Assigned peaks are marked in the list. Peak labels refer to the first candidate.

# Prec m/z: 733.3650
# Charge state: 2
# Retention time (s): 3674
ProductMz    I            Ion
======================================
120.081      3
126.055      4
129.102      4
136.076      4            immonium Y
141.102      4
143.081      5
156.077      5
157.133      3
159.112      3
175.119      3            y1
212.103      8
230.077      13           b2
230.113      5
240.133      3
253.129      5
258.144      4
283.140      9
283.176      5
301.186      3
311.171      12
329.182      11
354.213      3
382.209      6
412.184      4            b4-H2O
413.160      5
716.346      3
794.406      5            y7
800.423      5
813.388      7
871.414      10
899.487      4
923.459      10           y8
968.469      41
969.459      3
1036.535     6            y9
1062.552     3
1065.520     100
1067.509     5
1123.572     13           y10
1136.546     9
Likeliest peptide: DNISIENGIYATR
Confidence: near certain, 99%
Next best: none
PTMs: none; Elemental formula: C62H100N18O23; Monoisotopic mass: 1464.7209 Da; Mass error: -3.7 ppm; Matched intensity: 16%; Cleavages seen: 6 of 12; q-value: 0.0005; Protein: Dynein heavy chain at 16F (Dhc16F, Q9VWZ3); Protein's organism: Drosophila melanogaster; Precursor neutral mass: 1464.715 Da

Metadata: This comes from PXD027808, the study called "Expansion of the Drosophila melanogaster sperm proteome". Sample: Drosophila melanogaster. Recorded for this sample: strain: w1118; material: sperm from seminal vesicles; time: 7 days old; medium: cornmeal medium. Proteins were subjected to digestion with trypsin. Instrument for these spectra: Q Exactive.